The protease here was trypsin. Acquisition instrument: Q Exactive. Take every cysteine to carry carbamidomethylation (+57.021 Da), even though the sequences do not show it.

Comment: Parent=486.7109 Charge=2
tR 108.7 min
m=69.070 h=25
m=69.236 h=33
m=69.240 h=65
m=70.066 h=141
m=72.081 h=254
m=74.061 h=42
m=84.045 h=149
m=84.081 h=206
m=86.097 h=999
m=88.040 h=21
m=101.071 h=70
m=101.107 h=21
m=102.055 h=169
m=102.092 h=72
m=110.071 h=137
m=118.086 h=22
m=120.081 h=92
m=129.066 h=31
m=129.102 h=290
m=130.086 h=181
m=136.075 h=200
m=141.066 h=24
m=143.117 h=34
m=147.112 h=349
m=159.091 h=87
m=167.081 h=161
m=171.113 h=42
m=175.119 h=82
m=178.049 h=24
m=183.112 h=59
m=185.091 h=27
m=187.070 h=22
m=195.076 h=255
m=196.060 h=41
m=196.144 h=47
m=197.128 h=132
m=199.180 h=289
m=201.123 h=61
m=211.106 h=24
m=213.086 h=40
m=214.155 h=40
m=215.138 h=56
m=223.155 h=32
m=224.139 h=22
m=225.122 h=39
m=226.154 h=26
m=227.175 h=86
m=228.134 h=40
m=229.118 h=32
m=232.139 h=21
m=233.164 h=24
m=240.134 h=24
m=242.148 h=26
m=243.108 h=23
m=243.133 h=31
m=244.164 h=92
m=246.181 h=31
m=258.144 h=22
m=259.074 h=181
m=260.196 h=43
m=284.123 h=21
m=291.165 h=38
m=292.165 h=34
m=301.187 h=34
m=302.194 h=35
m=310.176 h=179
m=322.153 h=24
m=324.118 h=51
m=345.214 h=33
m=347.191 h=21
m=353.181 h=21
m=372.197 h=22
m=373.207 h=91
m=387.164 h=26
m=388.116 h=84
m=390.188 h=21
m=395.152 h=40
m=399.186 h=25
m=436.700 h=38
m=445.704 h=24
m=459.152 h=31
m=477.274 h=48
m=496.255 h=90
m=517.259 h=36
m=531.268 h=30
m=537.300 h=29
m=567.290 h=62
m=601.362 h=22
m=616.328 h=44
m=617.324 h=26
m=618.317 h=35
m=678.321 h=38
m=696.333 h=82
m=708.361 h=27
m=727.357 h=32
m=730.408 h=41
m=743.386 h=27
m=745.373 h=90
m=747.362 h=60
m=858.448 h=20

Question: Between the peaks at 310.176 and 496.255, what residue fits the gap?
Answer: Between the peaks lies a gap of 186.079, matching tryptophan (W), for which the residue mass is 186.079.

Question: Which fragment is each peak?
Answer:
* 147.11 = y(1) +K
* 310.18 = y(2) +Y
* 496.26 = y(3) +W
* 567.29 = y(4) +A
* 696.33 = y(5) +E
* 129.10 = y(1)-H2O
* 130.09 = y(1)-NH3
* 292.17 = y(2)-H2O
* 678.32 = y(5)-H2O
* 213.09 = b(2)-CH4SO
* 259.07 = b(2)-H2O
* 388.12 = b(3)-H2O
* 459.15 = b(4)-H2O
* 102.06 = a(1)
* 387.16 = internal EAW
* 84.05 = immonium E-H2O
* 84.08 = immonium K-NH3
* 101.11 = immonium K
* 136.08 = immonium Y
* 159.09 = immonium W

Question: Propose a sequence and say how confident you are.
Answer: EM(+15.99)EAWYK, firm

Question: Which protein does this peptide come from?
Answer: Keratin 97 (krt97, Q6DHU3), residues 265 to 271; number of other genes with the same peptide: 1.

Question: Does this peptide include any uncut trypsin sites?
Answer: Missed cleavages: none.